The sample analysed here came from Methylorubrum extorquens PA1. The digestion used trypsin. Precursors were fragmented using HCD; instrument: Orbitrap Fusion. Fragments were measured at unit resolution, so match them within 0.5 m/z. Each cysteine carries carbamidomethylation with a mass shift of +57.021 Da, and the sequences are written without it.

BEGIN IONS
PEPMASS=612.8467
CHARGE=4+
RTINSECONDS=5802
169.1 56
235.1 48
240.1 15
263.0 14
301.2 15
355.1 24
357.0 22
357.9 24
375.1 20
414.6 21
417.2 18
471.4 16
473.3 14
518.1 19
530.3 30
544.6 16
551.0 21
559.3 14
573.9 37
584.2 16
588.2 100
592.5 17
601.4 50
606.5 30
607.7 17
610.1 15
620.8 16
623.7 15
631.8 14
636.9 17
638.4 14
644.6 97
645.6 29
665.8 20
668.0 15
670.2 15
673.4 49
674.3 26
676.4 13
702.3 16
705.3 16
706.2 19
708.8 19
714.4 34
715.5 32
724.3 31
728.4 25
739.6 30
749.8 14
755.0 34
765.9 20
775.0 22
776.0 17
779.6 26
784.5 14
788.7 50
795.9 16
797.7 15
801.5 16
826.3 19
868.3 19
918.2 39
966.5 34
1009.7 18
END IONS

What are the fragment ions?
a2 (169.1); a3 (240.1); y5(2+) (301.2); y6(2+) (357.9); y3 (417.2); b5 (518.1); y4 (530.3); b11(2+) (551.0); y16(3+) (573.9); y5 (601.4); y11(2+) (606.5); y18(3+) (644.6); y19(3+) (673.4); y6 (714.4); y13(2+) (739.6); b15(2+) (755.0); y14(2+) (775.0); b8 (801.5); y18(2+) (966.5); y19(2+) (1009.7)

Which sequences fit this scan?
1. VPAYSPDAVAEHTVALILALNRK, probability 99%

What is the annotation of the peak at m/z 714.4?
At m/z 714.4: y6, corresponding to the last 6 residues (LALNRK), charge 1+.

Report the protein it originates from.
Hydroxyacid dehydrogenase (BK022_23320, A0A1S1P165), residues 99 to 121; number of other genes with the same peptide: 1.

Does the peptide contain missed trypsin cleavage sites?
1, on the C-terminal side of R22.